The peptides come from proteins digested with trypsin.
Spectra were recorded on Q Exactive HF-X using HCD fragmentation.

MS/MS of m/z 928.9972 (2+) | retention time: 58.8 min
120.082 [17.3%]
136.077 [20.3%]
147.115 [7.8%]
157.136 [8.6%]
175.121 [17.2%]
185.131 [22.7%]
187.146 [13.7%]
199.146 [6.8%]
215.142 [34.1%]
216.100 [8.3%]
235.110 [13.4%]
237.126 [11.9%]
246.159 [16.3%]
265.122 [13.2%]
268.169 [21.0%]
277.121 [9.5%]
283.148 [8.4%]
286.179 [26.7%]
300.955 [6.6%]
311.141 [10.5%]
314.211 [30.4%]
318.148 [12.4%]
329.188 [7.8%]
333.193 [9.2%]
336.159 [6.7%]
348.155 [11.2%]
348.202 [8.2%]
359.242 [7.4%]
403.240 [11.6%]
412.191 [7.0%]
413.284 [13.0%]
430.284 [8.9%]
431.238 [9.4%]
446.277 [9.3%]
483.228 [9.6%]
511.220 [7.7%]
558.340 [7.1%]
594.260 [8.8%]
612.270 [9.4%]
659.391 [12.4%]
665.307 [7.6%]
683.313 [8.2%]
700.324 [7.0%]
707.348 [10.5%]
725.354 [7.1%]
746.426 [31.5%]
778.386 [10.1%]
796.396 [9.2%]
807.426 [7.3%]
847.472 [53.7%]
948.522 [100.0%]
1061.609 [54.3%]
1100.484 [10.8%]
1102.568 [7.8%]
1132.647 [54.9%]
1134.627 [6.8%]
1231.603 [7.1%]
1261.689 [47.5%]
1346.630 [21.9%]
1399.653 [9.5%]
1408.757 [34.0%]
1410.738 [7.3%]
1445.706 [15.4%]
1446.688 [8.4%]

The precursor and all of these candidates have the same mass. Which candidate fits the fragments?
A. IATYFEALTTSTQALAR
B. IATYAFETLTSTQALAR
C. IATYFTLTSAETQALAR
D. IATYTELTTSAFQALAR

IATYFEALTTSTQALAR, listed as A. b and y ions with a match: 17 for A, 13 for B, 10 for C and 8 for D.

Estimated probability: 90%
Annotation:
m/z 175.121: y1
m/z 246.159: y2
m/z 359.242: y3
m/z 430.284: y4
m/z 558.340: y5
m/z 659.391: y6
m/z 746.426: y7
m/z 847.472: y8
m/z 948.522: y9
m/z 1061.609: y10
m/z 1132.647: y11
m/z 1261.689: y12
m/z 1408.757: y13
m/z 185.131: b2
m/z 286.179: b3
m/z 725.354: b6
m/z 796.396: b7
m/z 268.169: b3-H2O
m/z 431.238: b4-H2O
m/z 707.348: b6-H2O
m/z 778.386: b7-H2O
m/z 157.136: a2
m/z 187.146: internal LT-CO
m/z 215.142: internal LT
m/z 237.126: internal TY-CO
m/z 265.122: internal TY
m/z 277.121: internal FE
m/z 283.148: internal YF-CO
m/z 311.141: internal YF
m/z 318.148: internal ATY-H2O
m/z 336.159: internal ATY
m/z 412.191: internal TYF
m/z 483.228: internal ATYF
m/z 120.082: immonium F
m/z 136.077: immonium Y